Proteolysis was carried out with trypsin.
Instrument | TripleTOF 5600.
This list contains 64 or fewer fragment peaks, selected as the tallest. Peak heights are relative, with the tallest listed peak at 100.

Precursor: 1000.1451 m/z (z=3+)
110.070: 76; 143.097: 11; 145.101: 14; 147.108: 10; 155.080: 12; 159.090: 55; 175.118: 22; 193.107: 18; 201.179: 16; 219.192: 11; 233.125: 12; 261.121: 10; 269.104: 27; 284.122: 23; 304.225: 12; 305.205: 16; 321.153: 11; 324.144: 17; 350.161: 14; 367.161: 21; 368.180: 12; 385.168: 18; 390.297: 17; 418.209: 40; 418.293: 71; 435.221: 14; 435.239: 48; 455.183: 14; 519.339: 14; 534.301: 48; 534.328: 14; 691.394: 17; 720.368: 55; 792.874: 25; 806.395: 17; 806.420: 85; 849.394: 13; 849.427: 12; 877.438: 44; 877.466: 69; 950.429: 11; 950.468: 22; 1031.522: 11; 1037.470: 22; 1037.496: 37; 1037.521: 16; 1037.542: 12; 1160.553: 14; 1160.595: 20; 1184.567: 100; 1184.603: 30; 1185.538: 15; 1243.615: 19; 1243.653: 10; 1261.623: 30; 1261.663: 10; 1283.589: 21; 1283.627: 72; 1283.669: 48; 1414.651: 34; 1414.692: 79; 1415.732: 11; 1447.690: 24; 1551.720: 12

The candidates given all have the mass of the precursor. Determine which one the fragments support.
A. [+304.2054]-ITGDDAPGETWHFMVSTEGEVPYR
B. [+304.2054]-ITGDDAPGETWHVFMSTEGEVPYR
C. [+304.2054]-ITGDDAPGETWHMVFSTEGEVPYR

Choice C ([+304.2054]-ITGDDAPGETWHMVFSTEGEVPYR). Compare the matched b and y ions: 19 for A, 19 for B and 21 for C.

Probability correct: 99%
Peaks accounted for:
110.070,imm H
155.080,int(PG)
159.090,imm W
175.118,y1
233.125,int(PY-CO)
261.121,int(PY)
269.104,int(HM)
284.122,int(DAP)
321.153,y2-NH3
324.144,int(WH)
385.168,int(PGET)
390.297,a1
418.209,y3-NH3
418.293,b1
435.221,int(VFST)
435.239,y3
455.183,int(WHM)
519.339,b2
534.301,y4
691.394,b4
720.368,y6
792.874,b12++
806.420,b5
849.394,y7
877.466,b6
950.468,y8
1031.522,b8
1037.496,y9
1160.553,b9
1184.567,y10
1243.615,b10-H2O
1261.623,b10
1283.627,y11
1414.651,y12
1447.690,b11
1551.720,y13